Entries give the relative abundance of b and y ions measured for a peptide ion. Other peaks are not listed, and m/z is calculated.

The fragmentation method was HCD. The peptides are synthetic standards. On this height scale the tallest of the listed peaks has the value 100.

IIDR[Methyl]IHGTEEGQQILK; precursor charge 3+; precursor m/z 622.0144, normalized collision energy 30
(147.11,22%) <y1>
(227.18,5%) <b2>
(260.20,24%) <y2>
(373.28,6%) <y3>
(381.73,20%) <b6(2+)>
(410.25,21%) <b7(2+)>
(460.77,16%) <b8(2+)>
(501.34,2%) <y4>
(512.32,7%) <b4>
(525.29,19%) <b9(2+)>
(589.81,25%) <b10(2+)>
(618.32,15%) <b11(2+)>
(620.32,7%) <y11(2+)>
(625.40,18%) <b5>
(629.40,2%) <y5>
(682.35,41%) <b12(2+)>
(686.42,25%) <y6>
(746.38,100%) <b13(2+)>
(761.92,6%) <y13(2+)>
(762.46,29%) <b6>
(802.92,27%) <b14(2+)>
(815.46,23%) <y7>
(819.43,56%) <y14(2+)>
(859.47,2%) <b15(2+)>
(875.98,42%) <y15(2+)>
(920.53,2%) <b8>
(944.50,16%) <y8>
(1045.55,12%) <y9>
(1049.57,2%) <b9>
(1102.57,27%) <y10>
(1363.70,3%) <b12>

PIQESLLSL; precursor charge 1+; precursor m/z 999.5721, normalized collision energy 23
(339.20,17%) <b3>
(468.25,22%) <b4>
(555.28,21%) <b5>
(661.38,2%) <y6>
(668.36,53%) <b6>
(781.45,100%) <b7>
(789.44,8%) <y7>
(868.48,51%) <b8>

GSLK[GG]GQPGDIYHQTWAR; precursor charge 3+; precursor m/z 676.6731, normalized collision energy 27
(175.12,7%) <y1>
(246.16,2%) <y2>
(399.70,7%) <y6(2+)>
(481.24,5%) <y7(2+)>
(500.28,16%) <b4>
(533.28,9%) <y4>
(534.28,5%) <b10(2+)>
(537.78,6%) <y8(2+)>
(557.30,2%) <b5>
(595.29,3%) <y9(2+)>
(623.80,4%) <y10(2+)>
(661.34,17%) <y5>
(672.33,100%) <y11(2+)>
(685.36,10%) <b6>
(736.36,3%) <y12(2+)>
(764.87,43%) <y13(2+)>
(798.40,17%) <y6>
(885.94,14%) <y14(2+)>
(954.46,4%) <b9>
(961.46,12%) <y7>
(1074.55,5%) <y8>
(1246.60,2%) <y10>
(1343.65,10%) <y11>

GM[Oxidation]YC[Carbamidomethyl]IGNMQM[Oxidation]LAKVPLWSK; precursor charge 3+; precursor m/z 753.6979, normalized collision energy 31
(147.11,22%) <y1>
(205.06,72%) <b2>
(234.14,35%) <y2>
(368.13,19%) <b3>
(420.22,30%) <y3>
(528.16,7%) <b4>
(533.31,4%) <y4>
(630.36,100%) <y5>
(658.87,4%) <y11(2+)>
(724.39,9%) <y12(2+)>
(729.43,22%) <y6>
(781.42,13%) <y13(2+)>
(809.93,56%) <y14(2+)>
(857.52,13%) <y7>
(866.47,31%) <y15(2+)>
(928.56,17%) <y8>
(946.48,22%) <y16(2+)>
(1028.01,15%) <y17(2+)>
(1041.65,9%) <y9>
(1188.68,4%) <y10>

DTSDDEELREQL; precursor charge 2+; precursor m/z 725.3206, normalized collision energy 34
(132.10,14%) <y1>
(217.08,87%) <b2>
(260.16,7%) <y2>
(304.11,6%) <b3>
(389.20,2%) <y3>
(419.14,17%) <b4>
(534.17,7%) <b5>
(545.30,100%) <y4>
(658.39,95%) <y5>
(663.21,4%) <b6>
(787.43,76%) <y6>
(792.25,4%) <b7>
(916.47,66%) <y7>
(1031.50,70%) <y8>
(1061.44,11%) <b9>
(1146.53,56%) <y9>
(1190.48,7%) <b10>
(1233.56,72%) <y10>
(1318.54,3%) <b11>

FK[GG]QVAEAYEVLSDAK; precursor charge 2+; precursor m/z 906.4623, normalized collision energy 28
(147.11,5%) <y1>
(218.15,11%) <y2>
(333.18,9%) <y3>
(390.21,52%) <b2>
(420.21,25%) <y4>
(498.26,10%) <y9(2+)>
(518.27,42%) <b3>
(533.29,22%) <y5>
(590.79,5%) <b9(2+)>
(617.34,34%) <b4>
(632.36,14%) <y6>
(688.38,20%) <b5>
(761.40,13%) <y7>
(817.42,16%) <b6>
(832.93,28%) <y14(2+)>
(888.46,15%) <b7>
(924.47,25%) <y8>
(995.50,38%) <y9>
(1051.52,7%) <b8>
(1124.55,46%) <y10>
(1180.56,7%) <b9>
(1195.58,100%) <y11>
(1279.63,10%) <b10>
(1294.65,61%) <y12>
(1392.72,5%) <b11>
(1422.71,81%) <y13>

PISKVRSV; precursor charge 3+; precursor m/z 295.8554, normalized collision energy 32
(118.09,4%) <y1>
(205.12,7%) <y2>
(211.14,18%) <b2>
(213.64,1%) <b4(2+)>
(294.70,7%) <y5(2+)>
(298.18,11%) <b3>
(338.21,17%) <y6(2+)>
(361.22,79%) <y3>
(394.75,3%) <y7(2+)>
(460.29,100%) <y4>
(588.38,27%) <y5>
(675.41,76%) <y6>